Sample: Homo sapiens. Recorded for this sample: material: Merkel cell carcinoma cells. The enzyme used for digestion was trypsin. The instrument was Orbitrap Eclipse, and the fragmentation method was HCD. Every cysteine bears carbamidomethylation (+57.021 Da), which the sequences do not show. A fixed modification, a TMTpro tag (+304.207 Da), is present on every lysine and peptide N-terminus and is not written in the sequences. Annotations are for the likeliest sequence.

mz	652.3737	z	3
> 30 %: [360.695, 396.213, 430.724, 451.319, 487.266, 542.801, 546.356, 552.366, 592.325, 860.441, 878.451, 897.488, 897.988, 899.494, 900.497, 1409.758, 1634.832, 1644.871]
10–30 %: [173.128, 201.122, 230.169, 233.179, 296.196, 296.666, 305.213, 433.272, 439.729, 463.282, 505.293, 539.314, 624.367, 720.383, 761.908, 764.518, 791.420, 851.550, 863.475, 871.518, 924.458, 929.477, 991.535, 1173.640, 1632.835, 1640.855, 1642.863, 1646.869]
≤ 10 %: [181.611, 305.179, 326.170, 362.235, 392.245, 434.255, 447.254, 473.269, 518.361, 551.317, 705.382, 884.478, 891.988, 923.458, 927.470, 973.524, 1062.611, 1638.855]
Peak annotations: none made
Call: unassigned